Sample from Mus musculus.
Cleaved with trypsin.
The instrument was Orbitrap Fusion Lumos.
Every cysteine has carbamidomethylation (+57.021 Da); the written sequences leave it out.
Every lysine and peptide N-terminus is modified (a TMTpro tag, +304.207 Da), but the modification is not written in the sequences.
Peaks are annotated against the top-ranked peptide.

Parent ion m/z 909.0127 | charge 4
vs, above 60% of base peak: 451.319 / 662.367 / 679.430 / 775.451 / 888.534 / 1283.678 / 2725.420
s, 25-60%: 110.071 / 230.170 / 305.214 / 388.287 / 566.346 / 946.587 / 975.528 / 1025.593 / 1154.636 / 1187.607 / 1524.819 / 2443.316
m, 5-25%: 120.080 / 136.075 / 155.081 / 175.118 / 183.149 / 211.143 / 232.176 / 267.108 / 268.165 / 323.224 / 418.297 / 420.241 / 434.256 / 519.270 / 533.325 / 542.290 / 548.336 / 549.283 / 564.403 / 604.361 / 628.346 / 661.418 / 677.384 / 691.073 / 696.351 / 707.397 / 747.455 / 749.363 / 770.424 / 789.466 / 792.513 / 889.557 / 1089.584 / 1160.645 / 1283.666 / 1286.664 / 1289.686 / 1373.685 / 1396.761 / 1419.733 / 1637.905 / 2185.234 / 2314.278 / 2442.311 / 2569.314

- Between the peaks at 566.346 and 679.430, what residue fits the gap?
  The gap amounts to 113.084; the matching residue is leucine or isoleucine (L/I) at residue mass 113.084.

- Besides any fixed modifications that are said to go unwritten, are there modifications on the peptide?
  Nope.

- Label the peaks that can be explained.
  451.319  y(1) +K
566.346  y(2) +D
679.430  y(3) +L
792.513  y(4) +I
946.587  y(6) +GP
420.241  b(1) +D
533.325  b(2) +I
662.367  b(3) +E
775.451  b(4) +I
888.534  b(5) +I
1025.593  b(6) +H
1154.636  b(7) +E
1283.678  b(8) +E
1396.761  b(9) +L
1524.819  b(10) +Q
1637.905  b(11) +L
2185.234  b(13) +KD
2314.278  b(14) +E
2443.316  b(15) +E
548.336  y(2)-H2O
661.418  y(3)-H2O
747.455  a(4)
155.081  internal-GP
183.149  internal-PI-CO
211.143  internal-PI
267.108  internal-HE
268.165  internal-IGP
110.071  imm H
305.214  cleaved tag

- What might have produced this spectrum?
  DIEIIHEELQLKDEEMIGPILDK [99%]
Probable co-eluting peptide: EDFPQKWPDLLTEMVNR, charge 3, m/z 909.49; its peaks: y(1) 175.118, y(4) 519.270, b(2) 549.283, b(3) 696.351, y(6) 749.363, y(8) 975.528, y(10) 1187.607, y(11) 1373.685